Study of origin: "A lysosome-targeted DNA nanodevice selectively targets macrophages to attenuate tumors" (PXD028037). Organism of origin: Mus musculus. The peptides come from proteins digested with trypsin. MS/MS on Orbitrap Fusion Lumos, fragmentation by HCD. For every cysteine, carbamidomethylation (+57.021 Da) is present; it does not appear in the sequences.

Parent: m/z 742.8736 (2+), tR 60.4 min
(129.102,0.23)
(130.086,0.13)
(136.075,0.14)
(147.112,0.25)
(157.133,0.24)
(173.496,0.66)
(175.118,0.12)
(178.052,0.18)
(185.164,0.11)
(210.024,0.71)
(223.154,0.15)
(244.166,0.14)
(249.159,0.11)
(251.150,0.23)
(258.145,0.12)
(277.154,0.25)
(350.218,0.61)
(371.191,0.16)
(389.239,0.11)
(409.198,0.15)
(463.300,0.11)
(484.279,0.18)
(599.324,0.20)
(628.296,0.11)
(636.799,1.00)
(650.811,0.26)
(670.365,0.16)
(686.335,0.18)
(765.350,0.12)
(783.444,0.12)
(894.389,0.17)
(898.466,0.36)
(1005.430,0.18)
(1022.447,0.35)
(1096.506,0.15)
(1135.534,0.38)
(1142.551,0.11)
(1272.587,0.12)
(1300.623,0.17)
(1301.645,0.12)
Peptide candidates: {"IVHLQETCDLEK": "confident"}
Mods: only the fixed ones | Chemical formula: C63H105N17O22S | Calculated mass: 1483.7341 Da | Precursor mass error: -1.0 ppm | Cleavages seen: 8 of 11 | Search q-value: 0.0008 | Source protein: Neurolysin, mitochondrial (Nln, Q91YP2) | Position in protein: 146-157 | Species: Mus musculus | Precursor neutral mass: 1483.733 Da | Order taken from the database: T7-D9, L10-E11
Peak identities:
(129.102,0.23) [y1-H2O+]
(130.086,0.13) [y1-NH3+]
(136.075,0.14) [n/a]
(147.112,0.25) [y1+]
(157.133,0.24) [n/a]
(173.496,0.66) [n/a]
(175.118,0.12) [n/a]
(178.052,0.18) [n/a]
(185.164,0.11) [a2+]
(210.024,0.71) [n/a]
(223.154,0.15) [int. HL-CO]
(244.166,0.14) [n/a]
(249.159,0.11) [n/a]
(251.150,0.23) [int. HL]
(258.145,0.12) [y2-H2O+]
(277.154,0.25) [n/a]
(350.218,0.61) [b3+]
(371.191,0.16) [int. LQE]
(389.239,0.11) [y3+]
(409.198,0.15) [n/a]
(463.300,0.11) [b4+]
(484.279,0.18) [n/a]
(599.324,0.20) [n/a]
(628.296,0.11) [n/a]
(636.799,1.00) [y10++]
(650.811,0.26) [n/a]
(670.365,0.16) [n/a]
(686.335,0.18) [y11++]
(765.350,0.12) [y6+]
(783.444,0.12) [n/a]
(894.389,0.17) [y7+]
(898.466,0.36) [n/a]
(1005.430,0.18) [y8-NH3+]
(1022.447,0.35) [y8+]
(1096.506,0.15) [b9+]
(1135.534,0.38) [y9+]
(1142.551,0.11) [n/a]
(1272.587,0.12) [y10+]
(1300.623,0.17) [n/a]
(1301.645,0.12) [n/a]